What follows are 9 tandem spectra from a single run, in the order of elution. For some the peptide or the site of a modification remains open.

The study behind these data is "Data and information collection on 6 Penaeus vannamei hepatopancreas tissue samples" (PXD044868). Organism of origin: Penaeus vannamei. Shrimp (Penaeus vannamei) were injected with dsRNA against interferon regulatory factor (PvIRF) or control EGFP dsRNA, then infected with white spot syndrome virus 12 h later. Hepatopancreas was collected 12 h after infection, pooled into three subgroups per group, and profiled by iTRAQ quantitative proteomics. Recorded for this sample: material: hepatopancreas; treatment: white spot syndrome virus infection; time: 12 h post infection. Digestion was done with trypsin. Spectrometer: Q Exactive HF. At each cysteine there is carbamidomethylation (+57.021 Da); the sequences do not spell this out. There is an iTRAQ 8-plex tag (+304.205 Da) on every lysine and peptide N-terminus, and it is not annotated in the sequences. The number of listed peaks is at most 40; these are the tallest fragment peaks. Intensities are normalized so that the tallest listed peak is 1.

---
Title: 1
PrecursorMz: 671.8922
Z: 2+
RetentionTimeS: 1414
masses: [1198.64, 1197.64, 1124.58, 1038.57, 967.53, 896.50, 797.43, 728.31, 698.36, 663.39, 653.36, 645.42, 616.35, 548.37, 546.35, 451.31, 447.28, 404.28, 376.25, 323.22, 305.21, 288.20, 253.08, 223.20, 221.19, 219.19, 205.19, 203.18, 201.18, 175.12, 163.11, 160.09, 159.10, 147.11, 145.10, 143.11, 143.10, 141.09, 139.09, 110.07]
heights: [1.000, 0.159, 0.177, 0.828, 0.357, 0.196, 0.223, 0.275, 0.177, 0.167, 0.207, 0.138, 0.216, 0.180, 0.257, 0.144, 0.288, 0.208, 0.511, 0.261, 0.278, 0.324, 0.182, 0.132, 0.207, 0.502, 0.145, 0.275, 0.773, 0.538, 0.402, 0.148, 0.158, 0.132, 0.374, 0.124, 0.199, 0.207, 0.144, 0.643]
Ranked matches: {"AAVVHGSELR": "99%"}
Mods: only the fixed ones
Theoretical neutral mass: 1341.7672 Da
Precursor mass error: +2.0 ppm
Bond coverage: 6 of 9
Residues the ladder does not order: H5-E8
Fragment ions: 110.07 is H immonium | 175.12 is y1 | 288.20 is y2 | 376.25 is b1 | 447.28 is b2 | 546.35 is b3 | 645.42 is b4 | 663.39 is precursor-NH3^2 | 698.36 is y6 | 797.43 is y7 | 896.50 is y8 | 967.53 is y9

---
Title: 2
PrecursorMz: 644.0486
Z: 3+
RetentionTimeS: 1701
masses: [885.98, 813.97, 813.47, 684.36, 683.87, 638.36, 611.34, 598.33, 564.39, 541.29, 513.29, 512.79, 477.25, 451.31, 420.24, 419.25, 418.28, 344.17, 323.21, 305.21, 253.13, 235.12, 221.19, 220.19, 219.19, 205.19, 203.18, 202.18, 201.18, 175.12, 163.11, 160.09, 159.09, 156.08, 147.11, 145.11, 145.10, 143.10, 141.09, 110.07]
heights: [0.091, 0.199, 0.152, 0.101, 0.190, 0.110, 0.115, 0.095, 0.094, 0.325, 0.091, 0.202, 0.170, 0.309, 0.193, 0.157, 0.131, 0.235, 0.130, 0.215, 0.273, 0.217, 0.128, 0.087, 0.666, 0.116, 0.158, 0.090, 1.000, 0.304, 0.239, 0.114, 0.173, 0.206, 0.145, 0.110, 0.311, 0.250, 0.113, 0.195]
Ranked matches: {"GDKDLNDLK": "90%"}
Mods: only the fixed ones
Theoretical neutral mass: 1929.1299 Da
Precursor mass error: -3.1 ppm
Bond coverage: 4 of 8
Residues the ladder does not order: G1-D2, K3-D4, L5-D7
Fragment ions: 451.31 is y1 | 477.25 is b2 | 512.79 is b4^2 | 683.87 is b7^2

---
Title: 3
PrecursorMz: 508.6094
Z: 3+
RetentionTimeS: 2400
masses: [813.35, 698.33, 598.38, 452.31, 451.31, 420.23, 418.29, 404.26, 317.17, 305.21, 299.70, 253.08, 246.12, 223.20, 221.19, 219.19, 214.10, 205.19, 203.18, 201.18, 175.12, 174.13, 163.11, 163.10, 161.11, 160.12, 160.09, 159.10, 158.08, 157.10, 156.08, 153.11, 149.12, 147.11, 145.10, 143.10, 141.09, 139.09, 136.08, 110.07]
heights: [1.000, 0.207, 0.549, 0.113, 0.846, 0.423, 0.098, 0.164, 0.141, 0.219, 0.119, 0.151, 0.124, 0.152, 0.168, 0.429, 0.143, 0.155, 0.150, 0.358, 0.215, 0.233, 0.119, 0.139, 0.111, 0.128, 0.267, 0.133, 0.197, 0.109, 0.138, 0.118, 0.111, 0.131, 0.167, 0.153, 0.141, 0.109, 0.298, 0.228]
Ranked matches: {"DYDDIFK": "95%"}
Mods: only the fixed ones
Theoretical neutral mass: 1522.8129 Da
Precursor mass error: -4.3 ppm
Bond coverage: 5 of 6
Taxon: Penaeus vannamei
Residues the ladder does not order: Y2-D3
Fragment ions: 136.08 is Y immonium | 299.70 is y2^2 | 305.21 is whole tag | 420.23 is b1 | 451.31 is y1 | 598.38 is y2 | 698.33 is b3 | 813.35 is b4

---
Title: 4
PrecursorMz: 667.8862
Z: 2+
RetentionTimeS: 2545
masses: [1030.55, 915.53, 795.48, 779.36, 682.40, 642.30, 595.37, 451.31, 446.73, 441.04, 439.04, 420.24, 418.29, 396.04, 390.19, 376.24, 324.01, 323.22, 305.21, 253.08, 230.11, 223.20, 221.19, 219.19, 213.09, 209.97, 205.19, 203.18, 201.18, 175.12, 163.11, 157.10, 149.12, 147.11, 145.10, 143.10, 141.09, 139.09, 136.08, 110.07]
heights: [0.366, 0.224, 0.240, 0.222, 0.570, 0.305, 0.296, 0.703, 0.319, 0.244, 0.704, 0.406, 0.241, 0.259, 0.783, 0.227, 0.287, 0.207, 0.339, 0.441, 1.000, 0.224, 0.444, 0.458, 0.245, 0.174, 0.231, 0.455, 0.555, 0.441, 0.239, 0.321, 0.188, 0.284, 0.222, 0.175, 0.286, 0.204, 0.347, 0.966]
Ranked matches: {"DALEQLVSR": "50%", "none of these": "50%"}
Fragment ions: 175.12 is y1 | 420.24 is b1 | 915.53 is y8

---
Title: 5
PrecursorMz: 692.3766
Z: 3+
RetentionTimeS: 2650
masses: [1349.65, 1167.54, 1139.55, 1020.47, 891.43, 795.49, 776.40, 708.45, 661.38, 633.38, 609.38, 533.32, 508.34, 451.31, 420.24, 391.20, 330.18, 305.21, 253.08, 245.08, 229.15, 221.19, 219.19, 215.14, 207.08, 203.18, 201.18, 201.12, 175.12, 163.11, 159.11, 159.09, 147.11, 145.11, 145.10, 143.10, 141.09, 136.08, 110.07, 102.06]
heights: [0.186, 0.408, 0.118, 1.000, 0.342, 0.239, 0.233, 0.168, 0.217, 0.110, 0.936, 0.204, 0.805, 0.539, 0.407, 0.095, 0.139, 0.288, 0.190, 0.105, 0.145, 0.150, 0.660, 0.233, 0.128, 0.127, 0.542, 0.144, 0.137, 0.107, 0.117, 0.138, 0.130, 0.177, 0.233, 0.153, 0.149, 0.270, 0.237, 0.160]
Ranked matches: {"DLQDDEFLSVTGK": "99%"}
Mods: only the fixed ones
Theoretical neutral mass: 2074.1044 Da
Precursor mass error: +1.7 ppm
Bond coverage: 12 of 12
Taxon: Penaeus vannamei
Residues the ladder does not order: none
Fragment ions: 102.06 is E immonium | 201.12 is int(LS) | 245.08 is int(DE) | 305.21 is whole tag | 420.24 is b1 | 451.31 is y1 | 508.34 is y2 | 533.32 is b2 | 609.38 is y3 | 633.38 is a3 | 661.38 is b3 | 708.45 is y4 | 776.40 is b4 | 795.49 is y5 | 891.43 is b5 | 1020.47 is b6 | 1139.55 is a7 | 1167.54 is b7 | 1349.65 is b9-H2O

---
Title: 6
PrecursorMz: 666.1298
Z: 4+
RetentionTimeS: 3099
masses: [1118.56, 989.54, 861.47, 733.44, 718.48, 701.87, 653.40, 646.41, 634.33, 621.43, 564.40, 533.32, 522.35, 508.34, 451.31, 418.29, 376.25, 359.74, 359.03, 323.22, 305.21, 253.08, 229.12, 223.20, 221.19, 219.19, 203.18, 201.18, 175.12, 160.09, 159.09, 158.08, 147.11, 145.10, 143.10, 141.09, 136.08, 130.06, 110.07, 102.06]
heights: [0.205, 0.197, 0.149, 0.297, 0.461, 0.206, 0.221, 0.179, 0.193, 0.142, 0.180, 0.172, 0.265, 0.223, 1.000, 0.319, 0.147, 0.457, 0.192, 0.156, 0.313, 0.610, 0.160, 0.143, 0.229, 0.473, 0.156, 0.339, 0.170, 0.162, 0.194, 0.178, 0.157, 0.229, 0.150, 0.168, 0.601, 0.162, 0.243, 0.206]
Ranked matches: {"DLLSQQIDQGALEEVPGLK": "90%"}
Mods: only the fixed ones
Theoretical neutral mass: 2660.4846 Da
Precursor mass error: +2.1 ppm
Bond coverage: 8 of 18
Taxon: Penaeus vannamei
Residues the ladder does not order: D1-L2, I7-V15
Fragment ions: 102.06 is E immonium | 359.74 is y4^2 | 451.31 is y1 | 533.32 is b2 | 564.40 is y2 | 621.43 is y3 | 646.41 is b3 | 718.48 is y4 | 733.44 is b4 | 989.54 is b6

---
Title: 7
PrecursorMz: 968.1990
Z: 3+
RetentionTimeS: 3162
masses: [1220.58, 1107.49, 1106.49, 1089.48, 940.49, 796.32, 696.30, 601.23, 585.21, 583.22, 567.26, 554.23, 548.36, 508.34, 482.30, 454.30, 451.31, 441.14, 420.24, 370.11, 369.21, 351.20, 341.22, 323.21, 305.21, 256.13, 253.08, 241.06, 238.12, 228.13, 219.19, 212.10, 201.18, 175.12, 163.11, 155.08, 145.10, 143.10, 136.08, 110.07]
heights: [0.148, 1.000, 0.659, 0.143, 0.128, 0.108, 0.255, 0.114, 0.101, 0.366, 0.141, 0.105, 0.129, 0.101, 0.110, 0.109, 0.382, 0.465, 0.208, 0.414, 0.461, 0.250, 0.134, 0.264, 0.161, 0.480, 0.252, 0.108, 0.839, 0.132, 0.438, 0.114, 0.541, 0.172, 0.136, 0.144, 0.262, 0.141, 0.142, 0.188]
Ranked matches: {"DGFIDKDDLHDMLASLGK": "60%", "none of these": "40%"}
Fragment ions: 110.07 is H immonium | 420.24 is b1 | 451.31 is y1 | 508.34 is y2 | 940.49 is b11^2

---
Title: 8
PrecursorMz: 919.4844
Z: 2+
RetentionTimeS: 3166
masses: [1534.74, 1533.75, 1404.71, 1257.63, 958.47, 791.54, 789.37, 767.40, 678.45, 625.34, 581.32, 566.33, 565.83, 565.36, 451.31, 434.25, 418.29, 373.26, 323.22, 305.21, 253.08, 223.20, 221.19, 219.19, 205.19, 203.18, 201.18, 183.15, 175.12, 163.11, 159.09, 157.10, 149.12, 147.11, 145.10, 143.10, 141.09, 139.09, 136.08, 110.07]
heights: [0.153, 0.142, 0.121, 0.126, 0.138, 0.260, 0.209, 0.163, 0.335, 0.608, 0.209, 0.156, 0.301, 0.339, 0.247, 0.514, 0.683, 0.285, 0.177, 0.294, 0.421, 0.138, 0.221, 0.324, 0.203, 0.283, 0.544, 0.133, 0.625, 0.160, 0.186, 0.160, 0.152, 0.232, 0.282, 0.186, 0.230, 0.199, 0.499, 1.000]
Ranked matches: {"EFWIAFDHDVVR": "99%"}
Mods: only the fixed ones
Theoretical neutral mass: 1836.9466 Da
Precursor mass error: +4.2 ppm
Bond coverage: 7 of 11
Residues the ladder does not order: A5-D7, H8-D9
Fragment ions: 110.07 is H immonium | 159.09 is W immonium | 175.12 is y1 | 373.26 is y3 | 434.25 is b1 | 581.32 is b2 | 625.34 is y5 | 767.40 is b3 | 958.47 is y8 | 1257.63 is y10 | 1404.71 is y11

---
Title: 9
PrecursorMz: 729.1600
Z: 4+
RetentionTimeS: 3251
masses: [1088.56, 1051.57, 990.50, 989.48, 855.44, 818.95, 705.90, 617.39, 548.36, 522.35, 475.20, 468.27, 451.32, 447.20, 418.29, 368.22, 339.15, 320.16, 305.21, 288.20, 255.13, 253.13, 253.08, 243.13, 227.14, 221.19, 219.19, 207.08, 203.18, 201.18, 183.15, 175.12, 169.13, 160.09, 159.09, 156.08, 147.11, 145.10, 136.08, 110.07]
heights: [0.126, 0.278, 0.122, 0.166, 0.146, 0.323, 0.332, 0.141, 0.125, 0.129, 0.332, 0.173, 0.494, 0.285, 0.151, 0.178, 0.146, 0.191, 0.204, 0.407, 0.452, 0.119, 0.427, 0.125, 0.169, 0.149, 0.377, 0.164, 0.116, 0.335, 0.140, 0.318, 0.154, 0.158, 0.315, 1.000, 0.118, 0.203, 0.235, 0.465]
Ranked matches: {"SDKGVISDPELLPVTSMTFLR": "90%"}
Mods: only the fixed ones
Theoretical neutral mass: 2912.6143 Da
Precursor mass error: -1.2 ppm
Bond coverage: 6 of 20
Taxon: Penaeus vannamei
Residues the ladder does not order: S1-D8, P9-E10, P13-V14, T15-F19
Fragment ions: 175.12 is y1 | 288.20 is y2 | 705.90 is b8^2 | 818.95 is b10^2 | 855.44 is y7 | 1051.57 is y9